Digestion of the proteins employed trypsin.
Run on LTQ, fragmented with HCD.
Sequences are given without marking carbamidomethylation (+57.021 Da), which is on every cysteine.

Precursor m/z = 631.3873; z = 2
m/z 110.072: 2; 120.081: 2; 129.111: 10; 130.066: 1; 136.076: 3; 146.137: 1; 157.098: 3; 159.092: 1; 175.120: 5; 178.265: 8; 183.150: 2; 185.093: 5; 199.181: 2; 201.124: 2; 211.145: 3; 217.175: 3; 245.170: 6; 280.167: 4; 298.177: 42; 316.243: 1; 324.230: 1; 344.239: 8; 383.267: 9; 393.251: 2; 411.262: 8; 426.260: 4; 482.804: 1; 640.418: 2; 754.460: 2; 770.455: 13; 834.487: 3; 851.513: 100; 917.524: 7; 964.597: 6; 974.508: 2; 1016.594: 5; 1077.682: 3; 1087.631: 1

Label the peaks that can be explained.
175.120 = y1 +R; 640.418 = y6; 754.460 = y7 +N; 851.513 = y8 +P; 426.260 = y8^2+; 964.597 = y9 +I; 482.804 = y9^2+; 1077.682 = y10 +L; 185.093 = b2 +SP; 298.177 = b3 +L; 411.262 = b4 +I; 834.487 = y8-17; 280.167 = b3-18; 393.251 = b4-18; 157.098 = a2; 383.267 = a4; 183.150 = int PL-28; 211.145 = int PL; 324.230 = int PLI

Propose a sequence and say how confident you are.
SPLIPNGPLVVR
Est. probability: 0.99
Close rivals: none

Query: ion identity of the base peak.
The peak at m/z 851.513 comes from y8, that is, the last 8 residues (PNGPLVVR), charge 1+.